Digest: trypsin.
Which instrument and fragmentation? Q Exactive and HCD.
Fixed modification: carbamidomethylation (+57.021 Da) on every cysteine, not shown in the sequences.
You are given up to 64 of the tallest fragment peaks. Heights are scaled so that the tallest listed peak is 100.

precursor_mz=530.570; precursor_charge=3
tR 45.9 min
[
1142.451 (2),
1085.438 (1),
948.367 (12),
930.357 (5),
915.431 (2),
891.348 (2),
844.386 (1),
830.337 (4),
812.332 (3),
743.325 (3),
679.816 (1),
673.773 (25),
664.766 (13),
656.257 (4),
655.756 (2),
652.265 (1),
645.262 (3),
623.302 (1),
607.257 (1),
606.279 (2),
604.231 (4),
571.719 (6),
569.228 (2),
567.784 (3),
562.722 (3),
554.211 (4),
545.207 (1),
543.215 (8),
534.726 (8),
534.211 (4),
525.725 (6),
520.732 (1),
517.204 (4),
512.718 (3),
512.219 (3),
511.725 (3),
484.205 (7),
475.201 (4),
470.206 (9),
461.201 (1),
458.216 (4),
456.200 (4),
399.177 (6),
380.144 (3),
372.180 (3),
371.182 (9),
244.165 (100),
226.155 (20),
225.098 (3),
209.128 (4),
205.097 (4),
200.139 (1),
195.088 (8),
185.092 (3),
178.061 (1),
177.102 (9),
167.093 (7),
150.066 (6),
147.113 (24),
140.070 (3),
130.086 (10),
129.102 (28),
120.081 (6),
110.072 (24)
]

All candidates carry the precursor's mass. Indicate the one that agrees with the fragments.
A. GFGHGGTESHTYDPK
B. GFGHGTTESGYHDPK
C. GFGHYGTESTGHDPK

Answer A: GFGHGGTESHTYDPK.

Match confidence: high, 99%
Peak assignments: 110.072 = H immonium, 120.081 = F immonium, 129.102 = y1-H2O+, 130.086 = y1-NH3+, 147.113 = y1+, 167.093 = int GH-CO, 177.102 = a2+, 195.088 = int GH, 205.097 = b2+, 225.098 = int SH, 226.155 = y2-H2O+, 244.165 = y2+, 371.182 = a4+, 380.144 = int TYD, 399.177 = b4+, 456.200 = b5+, 475.201 = b10-H2O++, 484.205 = b10++, 517.204 = int HTYD, 525.725 = b11-H2O++, 534.726 = b11++, 606.279 = y5-NH3+, 607.257 = b12-H2O++, 623.302 = y5+, 664.766 = b13-H2O++, 673.773 = b13++, 812.332 = b9-H2O+, 830.337 = b9+